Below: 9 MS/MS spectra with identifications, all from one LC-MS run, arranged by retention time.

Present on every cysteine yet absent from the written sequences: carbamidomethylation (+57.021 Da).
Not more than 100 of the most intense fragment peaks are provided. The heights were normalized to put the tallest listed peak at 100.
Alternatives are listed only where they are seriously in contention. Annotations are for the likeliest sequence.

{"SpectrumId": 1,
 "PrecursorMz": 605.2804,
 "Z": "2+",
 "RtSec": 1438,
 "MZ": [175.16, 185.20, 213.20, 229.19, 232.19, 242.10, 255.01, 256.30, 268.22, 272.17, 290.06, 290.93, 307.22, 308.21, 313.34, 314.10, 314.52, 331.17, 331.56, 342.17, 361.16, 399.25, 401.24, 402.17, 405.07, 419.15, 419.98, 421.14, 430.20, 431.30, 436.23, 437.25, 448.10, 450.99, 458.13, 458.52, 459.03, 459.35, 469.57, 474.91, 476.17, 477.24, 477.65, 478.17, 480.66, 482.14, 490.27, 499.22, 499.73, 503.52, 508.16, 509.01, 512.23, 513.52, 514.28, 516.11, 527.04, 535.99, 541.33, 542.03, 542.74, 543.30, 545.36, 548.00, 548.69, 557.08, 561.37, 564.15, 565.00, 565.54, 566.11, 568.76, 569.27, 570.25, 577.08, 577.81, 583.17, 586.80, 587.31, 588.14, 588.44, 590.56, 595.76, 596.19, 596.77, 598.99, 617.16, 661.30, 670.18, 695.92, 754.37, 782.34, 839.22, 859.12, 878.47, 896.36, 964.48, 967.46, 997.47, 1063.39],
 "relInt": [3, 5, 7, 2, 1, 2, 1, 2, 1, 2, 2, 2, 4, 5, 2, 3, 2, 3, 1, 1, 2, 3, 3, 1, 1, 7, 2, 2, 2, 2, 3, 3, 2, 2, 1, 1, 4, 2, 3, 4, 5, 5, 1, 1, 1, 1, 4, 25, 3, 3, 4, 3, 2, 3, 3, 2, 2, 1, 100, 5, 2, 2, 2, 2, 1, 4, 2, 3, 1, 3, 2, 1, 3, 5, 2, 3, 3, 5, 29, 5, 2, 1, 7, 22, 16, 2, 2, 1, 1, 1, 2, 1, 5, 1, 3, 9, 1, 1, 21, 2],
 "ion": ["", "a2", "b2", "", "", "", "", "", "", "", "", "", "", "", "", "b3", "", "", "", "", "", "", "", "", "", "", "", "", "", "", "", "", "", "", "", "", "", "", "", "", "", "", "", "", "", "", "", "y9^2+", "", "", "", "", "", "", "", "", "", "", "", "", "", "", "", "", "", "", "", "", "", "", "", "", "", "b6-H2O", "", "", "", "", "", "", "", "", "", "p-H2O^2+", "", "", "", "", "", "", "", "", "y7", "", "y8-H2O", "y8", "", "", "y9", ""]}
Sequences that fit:
1. LVTGGCDNM[Oxidation]VK, probability 0.99
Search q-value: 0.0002

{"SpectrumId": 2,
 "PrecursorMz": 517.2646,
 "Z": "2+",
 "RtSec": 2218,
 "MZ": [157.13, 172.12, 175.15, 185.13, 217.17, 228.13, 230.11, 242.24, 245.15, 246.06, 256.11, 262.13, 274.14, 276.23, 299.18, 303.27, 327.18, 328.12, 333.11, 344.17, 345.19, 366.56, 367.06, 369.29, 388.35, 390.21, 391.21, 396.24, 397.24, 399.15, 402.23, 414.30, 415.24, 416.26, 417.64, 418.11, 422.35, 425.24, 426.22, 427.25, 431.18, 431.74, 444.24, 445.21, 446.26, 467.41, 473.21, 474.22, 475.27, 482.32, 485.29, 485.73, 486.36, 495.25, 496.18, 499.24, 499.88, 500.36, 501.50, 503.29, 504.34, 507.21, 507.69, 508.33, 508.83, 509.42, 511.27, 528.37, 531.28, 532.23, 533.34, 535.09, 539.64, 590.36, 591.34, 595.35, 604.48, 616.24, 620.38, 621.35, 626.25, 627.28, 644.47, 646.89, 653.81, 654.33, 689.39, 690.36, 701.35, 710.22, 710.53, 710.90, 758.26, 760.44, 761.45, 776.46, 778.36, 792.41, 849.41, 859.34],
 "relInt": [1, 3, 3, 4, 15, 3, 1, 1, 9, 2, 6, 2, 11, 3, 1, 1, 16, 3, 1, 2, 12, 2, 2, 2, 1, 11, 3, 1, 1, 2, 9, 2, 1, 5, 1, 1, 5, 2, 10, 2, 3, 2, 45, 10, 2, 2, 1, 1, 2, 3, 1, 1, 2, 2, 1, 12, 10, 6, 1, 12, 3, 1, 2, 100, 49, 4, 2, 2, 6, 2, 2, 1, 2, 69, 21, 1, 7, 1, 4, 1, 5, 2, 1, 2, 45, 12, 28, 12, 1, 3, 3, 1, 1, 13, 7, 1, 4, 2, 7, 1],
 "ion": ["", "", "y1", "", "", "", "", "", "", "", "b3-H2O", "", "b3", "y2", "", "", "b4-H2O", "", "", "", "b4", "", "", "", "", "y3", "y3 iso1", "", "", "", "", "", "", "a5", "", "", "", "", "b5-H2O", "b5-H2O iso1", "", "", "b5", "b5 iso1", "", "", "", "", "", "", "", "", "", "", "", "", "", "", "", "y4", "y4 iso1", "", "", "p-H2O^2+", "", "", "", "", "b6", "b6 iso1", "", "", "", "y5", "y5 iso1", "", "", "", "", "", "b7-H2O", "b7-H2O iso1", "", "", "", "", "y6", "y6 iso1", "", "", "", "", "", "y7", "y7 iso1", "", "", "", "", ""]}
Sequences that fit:
1. DGTAVSINTR, probability 0.99
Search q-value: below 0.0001

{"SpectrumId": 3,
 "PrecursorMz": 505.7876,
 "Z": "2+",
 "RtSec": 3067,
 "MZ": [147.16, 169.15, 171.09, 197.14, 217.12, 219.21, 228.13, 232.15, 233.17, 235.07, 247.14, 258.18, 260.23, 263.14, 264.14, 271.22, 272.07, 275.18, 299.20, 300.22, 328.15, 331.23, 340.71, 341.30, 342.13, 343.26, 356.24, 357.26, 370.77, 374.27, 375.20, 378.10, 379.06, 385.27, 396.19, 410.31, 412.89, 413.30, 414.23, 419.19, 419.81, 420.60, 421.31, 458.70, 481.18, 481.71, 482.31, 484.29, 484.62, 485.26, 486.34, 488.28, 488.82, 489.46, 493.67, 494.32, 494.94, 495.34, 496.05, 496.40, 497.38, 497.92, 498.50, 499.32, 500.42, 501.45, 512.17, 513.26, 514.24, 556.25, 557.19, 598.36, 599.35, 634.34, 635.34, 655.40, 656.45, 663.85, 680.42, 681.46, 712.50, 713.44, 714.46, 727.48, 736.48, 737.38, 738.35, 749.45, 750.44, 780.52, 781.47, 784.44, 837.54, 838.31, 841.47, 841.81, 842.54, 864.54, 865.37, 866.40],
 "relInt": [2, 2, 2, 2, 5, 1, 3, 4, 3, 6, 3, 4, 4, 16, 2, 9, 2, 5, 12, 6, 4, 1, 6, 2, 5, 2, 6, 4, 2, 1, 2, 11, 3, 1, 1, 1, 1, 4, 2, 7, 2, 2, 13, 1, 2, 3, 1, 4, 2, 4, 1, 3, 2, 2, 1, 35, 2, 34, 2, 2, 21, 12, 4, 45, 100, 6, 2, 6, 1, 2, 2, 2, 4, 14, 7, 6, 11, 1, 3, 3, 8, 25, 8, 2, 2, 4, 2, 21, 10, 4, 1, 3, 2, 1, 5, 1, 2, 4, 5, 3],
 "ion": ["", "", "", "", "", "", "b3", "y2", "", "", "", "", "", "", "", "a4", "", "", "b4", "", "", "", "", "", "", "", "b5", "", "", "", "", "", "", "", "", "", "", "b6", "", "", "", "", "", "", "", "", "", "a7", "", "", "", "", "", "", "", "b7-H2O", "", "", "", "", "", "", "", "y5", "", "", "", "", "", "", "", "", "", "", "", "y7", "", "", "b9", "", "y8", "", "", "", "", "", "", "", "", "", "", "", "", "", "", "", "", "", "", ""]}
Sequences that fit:
1. GLGAGGVPAVGR, probability 0.99
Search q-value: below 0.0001

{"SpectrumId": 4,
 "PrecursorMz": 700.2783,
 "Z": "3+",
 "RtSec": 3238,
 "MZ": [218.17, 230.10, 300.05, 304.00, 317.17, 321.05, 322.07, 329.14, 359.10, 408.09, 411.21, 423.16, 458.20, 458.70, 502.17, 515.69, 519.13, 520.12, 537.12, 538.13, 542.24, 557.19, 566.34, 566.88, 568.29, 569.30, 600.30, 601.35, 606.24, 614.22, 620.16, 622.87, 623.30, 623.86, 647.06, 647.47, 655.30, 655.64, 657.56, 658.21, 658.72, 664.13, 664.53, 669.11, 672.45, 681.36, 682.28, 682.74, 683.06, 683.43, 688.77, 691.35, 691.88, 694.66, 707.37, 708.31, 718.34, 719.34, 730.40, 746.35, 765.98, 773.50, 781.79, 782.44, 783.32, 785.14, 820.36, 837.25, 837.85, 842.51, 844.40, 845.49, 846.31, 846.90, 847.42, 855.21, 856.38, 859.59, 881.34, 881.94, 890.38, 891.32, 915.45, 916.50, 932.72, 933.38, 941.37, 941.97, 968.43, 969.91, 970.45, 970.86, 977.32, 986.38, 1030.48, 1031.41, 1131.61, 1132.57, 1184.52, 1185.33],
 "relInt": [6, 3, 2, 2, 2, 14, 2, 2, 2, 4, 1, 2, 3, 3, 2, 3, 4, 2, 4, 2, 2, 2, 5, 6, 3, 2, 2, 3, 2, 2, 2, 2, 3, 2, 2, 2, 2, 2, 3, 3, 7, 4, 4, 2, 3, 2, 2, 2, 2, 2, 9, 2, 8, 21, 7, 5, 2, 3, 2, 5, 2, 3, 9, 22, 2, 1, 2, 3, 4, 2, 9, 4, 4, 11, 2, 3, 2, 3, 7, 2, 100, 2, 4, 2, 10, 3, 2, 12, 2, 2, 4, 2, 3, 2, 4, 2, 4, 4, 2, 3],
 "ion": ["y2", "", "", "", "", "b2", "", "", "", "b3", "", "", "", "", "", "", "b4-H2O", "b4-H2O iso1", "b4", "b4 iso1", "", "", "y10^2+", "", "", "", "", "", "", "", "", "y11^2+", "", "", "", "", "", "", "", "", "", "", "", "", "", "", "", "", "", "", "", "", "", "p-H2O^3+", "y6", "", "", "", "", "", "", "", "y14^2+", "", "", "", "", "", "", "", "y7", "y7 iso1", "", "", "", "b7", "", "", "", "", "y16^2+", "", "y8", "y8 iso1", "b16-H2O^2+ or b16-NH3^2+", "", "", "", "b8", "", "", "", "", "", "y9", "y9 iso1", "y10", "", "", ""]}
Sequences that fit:
1. CCSECSALTDAHSCIEAK, probability 0.99
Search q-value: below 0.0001

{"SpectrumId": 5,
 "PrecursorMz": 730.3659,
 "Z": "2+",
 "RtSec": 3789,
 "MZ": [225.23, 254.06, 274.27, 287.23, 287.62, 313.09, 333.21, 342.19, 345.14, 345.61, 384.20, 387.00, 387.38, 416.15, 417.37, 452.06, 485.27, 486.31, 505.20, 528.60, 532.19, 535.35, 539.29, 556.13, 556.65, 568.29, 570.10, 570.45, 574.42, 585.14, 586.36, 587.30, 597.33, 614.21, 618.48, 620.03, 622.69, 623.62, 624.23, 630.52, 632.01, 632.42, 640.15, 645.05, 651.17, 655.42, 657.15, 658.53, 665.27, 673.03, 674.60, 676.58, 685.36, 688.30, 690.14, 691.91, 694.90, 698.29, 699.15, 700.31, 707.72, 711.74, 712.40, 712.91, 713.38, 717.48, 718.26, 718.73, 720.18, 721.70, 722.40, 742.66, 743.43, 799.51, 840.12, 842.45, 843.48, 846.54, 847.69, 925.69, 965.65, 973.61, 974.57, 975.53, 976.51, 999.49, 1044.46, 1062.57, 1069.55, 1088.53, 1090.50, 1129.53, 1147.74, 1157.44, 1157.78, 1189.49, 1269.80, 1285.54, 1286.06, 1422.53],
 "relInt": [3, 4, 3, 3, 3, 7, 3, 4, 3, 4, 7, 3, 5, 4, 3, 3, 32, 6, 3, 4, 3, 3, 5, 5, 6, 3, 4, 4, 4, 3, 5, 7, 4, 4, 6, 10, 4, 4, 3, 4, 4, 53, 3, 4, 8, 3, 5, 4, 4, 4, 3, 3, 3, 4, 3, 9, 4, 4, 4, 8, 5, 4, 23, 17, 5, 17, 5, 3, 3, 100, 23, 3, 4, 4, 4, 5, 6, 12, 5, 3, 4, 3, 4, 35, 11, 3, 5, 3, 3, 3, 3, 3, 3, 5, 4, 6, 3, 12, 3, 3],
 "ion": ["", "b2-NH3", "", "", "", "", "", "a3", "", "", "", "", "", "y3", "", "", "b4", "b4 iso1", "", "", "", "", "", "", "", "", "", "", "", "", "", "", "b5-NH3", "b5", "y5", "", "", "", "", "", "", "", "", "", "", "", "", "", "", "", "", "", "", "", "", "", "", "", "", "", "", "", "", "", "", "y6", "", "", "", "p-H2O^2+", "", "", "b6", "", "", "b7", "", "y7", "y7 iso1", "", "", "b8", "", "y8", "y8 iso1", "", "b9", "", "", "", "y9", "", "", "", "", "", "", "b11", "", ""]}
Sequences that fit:
1. NRVDEEVMALQR, probability 0.99
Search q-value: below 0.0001

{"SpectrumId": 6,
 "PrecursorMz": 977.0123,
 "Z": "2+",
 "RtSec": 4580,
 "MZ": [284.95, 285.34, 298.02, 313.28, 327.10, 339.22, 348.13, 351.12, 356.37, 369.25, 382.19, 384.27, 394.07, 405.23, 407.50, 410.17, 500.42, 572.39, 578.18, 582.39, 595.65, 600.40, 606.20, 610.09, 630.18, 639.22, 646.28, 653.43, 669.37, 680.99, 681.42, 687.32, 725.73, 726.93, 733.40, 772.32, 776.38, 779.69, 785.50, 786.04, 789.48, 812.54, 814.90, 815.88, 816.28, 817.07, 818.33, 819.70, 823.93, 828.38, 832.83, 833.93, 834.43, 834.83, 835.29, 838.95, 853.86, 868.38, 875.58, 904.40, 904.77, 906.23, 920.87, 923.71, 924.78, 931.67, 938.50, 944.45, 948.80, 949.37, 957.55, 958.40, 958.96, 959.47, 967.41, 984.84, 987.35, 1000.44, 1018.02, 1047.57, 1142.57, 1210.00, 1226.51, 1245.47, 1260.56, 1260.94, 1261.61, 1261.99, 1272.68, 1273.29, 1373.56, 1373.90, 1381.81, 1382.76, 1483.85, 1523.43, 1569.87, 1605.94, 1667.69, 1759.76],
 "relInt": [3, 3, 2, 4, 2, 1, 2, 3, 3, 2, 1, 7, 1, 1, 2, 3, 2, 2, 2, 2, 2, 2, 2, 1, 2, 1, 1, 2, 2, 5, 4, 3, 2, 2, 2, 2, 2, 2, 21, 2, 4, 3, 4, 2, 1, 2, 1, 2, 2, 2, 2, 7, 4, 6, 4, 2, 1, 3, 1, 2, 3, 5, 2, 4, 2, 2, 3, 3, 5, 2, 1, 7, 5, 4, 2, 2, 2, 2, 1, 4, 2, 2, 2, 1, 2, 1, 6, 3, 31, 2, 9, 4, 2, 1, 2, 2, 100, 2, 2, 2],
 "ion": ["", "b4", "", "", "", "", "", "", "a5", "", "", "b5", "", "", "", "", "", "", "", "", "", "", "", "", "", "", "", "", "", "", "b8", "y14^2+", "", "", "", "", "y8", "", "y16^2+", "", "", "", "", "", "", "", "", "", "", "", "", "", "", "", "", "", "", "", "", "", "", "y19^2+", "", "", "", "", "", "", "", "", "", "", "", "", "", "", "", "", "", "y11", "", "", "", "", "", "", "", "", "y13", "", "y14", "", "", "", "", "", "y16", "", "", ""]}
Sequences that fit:
1. AAAAVPVTPQPSSSDLLGGSK, probability 0.90
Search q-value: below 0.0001

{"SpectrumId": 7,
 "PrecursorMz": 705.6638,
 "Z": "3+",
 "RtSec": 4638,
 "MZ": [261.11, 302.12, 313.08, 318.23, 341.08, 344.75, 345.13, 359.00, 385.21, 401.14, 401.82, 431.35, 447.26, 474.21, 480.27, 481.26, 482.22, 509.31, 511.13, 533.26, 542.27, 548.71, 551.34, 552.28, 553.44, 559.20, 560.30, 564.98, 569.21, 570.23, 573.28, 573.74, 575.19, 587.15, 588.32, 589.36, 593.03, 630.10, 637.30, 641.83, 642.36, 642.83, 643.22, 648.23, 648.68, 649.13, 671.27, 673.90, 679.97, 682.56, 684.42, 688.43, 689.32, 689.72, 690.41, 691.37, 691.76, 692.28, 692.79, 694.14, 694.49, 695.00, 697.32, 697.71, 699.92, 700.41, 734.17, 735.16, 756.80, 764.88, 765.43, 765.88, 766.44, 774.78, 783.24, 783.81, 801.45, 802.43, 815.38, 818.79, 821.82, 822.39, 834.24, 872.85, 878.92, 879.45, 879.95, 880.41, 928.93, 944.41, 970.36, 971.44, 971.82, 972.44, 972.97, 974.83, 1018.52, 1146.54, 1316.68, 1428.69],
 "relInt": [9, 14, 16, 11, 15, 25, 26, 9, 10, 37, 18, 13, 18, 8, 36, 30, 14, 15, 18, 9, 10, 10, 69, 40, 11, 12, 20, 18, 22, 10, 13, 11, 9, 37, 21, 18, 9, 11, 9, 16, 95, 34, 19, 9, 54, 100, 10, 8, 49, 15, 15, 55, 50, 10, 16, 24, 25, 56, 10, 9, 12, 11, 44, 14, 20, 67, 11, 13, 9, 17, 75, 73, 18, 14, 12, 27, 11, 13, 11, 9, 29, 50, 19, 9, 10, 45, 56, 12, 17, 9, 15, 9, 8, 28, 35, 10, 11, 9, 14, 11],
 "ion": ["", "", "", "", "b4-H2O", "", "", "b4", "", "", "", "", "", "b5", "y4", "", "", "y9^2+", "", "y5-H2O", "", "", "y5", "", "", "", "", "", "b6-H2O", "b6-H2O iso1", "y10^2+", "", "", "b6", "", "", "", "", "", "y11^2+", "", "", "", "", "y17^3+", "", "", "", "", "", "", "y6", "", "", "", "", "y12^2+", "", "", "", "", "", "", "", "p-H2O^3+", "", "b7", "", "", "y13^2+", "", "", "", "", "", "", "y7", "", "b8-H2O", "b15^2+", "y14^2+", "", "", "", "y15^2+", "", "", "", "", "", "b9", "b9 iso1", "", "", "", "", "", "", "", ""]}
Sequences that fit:
1. GDGEDLFVHQSEIHATGFR, probability 0.99
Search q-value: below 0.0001

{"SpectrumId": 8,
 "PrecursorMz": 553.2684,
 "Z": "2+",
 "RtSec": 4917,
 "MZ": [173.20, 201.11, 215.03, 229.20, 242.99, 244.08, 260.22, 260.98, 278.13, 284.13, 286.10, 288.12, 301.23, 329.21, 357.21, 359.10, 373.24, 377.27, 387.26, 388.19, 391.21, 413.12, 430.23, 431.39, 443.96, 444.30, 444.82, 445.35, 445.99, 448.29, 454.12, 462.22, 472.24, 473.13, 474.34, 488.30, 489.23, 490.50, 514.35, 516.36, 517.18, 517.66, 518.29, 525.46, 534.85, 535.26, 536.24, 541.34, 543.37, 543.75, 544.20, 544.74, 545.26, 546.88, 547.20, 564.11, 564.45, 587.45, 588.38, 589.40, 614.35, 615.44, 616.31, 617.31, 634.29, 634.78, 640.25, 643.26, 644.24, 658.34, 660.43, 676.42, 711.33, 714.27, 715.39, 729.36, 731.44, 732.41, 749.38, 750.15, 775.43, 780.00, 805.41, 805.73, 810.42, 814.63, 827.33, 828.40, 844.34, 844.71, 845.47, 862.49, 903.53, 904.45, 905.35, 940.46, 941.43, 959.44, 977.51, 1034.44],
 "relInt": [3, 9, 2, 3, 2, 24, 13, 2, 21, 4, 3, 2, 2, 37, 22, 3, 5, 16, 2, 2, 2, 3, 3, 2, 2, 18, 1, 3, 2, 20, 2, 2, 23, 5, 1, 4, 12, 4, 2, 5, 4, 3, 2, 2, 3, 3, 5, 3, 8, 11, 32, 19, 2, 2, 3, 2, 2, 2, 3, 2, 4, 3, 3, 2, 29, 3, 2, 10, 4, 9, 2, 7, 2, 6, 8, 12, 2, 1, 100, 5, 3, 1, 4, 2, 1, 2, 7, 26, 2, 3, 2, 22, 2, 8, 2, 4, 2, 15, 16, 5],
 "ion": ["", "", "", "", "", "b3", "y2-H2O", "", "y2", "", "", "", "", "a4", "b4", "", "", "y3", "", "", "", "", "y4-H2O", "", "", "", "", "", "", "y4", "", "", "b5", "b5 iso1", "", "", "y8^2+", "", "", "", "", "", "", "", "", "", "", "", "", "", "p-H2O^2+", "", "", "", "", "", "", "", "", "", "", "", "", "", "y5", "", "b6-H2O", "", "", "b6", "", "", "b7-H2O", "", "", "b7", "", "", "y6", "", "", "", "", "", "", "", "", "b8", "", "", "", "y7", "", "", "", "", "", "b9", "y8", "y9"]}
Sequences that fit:
1. AGDIDWAVMK, probability 0.99
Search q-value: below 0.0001

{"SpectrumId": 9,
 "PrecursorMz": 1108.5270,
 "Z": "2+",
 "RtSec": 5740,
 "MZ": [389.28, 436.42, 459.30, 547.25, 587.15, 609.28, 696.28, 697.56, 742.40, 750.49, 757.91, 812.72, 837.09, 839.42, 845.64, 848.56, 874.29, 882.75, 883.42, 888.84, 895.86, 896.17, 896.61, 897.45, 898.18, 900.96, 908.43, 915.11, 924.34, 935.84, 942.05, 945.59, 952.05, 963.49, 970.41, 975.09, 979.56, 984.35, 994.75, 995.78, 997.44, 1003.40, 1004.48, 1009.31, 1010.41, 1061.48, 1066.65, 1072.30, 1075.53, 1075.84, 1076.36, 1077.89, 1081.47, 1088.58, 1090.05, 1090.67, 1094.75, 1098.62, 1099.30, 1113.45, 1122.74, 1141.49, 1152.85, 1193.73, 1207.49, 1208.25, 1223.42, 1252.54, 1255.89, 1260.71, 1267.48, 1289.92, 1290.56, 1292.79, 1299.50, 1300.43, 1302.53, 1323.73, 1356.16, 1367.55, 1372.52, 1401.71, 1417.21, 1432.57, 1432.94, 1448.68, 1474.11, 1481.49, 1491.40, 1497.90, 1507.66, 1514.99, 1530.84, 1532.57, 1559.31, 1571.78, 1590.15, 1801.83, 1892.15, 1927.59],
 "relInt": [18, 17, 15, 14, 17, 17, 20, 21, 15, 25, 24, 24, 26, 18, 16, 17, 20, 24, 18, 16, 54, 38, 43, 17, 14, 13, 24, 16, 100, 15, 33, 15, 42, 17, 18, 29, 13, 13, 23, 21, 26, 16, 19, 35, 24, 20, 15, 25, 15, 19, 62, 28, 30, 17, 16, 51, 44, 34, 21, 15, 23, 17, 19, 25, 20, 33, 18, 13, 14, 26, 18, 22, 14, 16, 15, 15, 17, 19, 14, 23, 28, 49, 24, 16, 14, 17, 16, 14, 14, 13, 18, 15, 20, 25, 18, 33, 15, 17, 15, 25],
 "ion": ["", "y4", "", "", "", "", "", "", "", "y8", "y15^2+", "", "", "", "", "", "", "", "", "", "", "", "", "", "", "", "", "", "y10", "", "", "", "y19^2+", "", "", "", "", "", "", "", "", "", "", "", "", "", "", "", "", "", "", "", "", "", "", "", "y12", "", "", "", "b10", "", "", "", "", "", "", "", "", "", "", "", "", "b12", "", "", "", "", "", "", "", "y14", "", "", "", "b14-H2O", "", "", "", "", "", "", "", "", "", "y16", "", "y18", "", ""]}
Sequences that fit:
1. ELATTEGLM[Oxidation]CGISSGASVFAAK, probability 0.99
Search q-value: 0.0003

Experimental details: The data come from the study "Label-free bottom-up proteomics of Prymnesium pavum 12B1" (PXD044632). The sample material stems from Prymnesium parvum. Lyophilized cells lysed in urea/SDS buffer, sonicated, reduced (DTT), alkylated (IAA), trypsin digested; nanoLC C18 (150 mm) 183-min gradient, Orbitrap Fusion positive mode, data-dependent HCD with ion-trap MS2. Sample conditions: strain: 12B1; material: lyophilized cell pellet; extract: tryptic peptides (urea/SDS lysate). Cleaved with trypsin. Acquisition: CID on Orbitrap Fusion. Low-resolution MS/MS; allow 0.5 m/z on fragment masses.